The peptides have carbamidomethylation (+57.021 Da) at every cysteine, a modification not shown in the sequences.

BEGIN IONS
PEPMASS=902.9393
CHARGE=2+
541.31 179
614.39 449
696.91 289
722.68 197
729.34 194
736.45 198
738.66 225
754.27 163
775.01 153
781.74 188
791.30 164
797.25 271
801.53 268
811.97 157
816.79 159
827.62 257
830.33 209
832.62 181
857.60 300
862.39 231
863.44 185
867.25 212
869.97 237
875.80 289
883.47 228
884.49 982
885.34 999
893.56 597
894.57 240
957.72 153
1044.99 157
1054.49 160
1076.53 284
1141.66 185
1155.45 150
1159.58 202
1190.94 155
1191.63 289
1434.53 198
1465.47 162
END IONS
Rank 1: EIANAFSELTDPVDQR - very likely
Modifications: none
Chemical formula: C77H121N21O29
Calculated monoisotopic mass: 1803.8639 Da
Mass error: +0.1 ppm
Intensity explained: 25%
Species: Ceratopteris richardii
Neutral mass: 1803.864 Da
Order taken from the database: E1-F6, S7-E8, P12-R16
Ions assigned:
614.39 → y5
729.34 → y6
830.33 → y7
1159.58 → y10
862.39 → b8
1076.53 → b10
1191.63 → b11
1054.49 → y9-H2O
893.56 → precursor-H2O(2+)

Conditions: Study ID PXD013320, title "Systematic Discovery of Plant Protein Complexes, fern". Derived from Ceratopteris richardii. Sample conditions: run type: fraction series; material: frond extract; extract: native extract, size exclusion chromatography. The digest was prepared with trypsin. Instrument of acquisition: Orbitrap Fusion. MS2 resolution: low (0.5 m/z tolerance).